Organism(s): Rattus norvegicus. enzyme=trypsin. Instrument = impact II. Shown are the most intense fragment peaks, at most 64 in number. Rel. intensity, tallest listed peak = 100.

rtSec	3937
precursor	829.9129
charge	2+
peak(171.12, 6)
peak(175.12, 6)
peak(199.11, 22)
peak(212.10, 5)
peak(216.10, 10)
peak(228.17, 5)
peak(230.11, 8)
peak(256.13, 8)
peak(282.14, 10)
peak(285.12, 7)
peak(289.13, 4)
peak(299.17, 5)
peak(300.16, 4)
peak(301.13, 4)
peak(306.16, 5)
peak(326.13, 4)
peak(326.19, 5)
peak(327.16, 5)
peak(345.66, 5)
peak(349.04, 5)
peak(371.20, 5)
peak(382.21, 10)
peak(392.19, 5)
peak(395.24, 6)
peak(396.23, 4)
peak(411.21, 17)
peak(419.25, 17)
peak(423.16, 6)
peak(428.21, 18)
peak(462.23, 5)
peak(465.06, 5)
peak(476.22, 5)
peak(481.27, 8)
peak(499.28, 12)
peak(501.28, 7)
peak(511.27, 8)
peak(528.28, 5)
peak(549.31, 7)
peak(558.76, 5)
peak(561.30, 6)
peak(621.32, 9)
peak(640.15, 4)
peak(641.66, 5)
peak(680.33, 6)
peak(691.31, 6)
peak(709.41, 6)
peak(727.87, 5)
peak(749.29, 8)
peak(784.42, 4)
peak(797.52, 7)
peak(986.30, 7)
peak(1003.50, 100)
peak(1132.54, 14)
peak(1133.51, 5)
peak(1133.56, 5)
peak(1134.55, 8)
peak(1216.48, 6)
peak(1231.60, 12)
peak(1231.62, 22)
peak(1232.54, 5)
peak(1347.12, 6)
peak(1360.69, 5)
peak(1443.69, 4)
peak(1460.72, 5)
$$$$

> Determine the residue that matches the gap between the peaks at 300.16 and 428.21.
A gap of 128.05 fits glutamine (Q), residue mass 128.06.

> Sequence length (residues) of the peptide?
A total of 14 residues.

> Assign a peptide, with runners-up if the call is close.
1. TPTQVEPLNMEIMR [almost certain]

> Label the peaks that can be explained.
- y8, 1003.50
- b2, 199.11
- y10, 1231.62
- b4, 428.21
- y3, 419.25
- y9, 1132.54
- b3-H2O, 282.14
- y1, 175.12
- y11++, 680.33
- y2, 306.16
- y12, 1460.72
- y2-NH3, 289.13
- b3, 300.16
- y12-NH3, 1443.69

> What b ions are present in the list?
b2, b3 and b4.